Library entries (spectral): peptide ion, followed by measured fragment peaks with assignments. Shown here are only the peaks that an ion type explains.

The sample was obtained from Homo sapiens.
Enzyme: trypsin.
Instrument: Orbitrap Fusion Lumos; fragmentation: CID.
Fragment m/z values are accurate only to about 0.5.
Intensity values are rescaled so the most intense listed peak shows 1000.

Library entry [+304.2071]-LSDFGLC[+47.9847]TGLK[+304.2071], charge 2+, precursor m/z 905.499
[390.11,53] "a1"
[418.19,368] "b1"
[451.19,391] "y1"
[564.26,95] "y2"
[620.36,226] "b3"
[621.27,1000] "y3"
[722.41,105] "y4"
[767.35,357] "b4"
[768.28,42] "b4 isotope"
[824.34,77] "b5"
[873.23,476] "y5"
[874.07,97] "y5 isotope"
[896.38,381] "precursor-H2O 2+"
[937.51,525] "b6"
[986.45,60] "y6"
[1043.29,139] "y7"
[1088.31,85] "b7"
[1089.43,65] "b7 isotope"
[1171.42,65] "b8-H2O"
[1189.41,330] "b8"
[1190.41,157] "b8 isotope"
[1246.59,51] "b9"
[1305.53,88] "y9"
[1341.55,79] "b10-H2O"
[1359.53,212] "b10"
[1392.57,231] "y10"
Posterior probability: 90%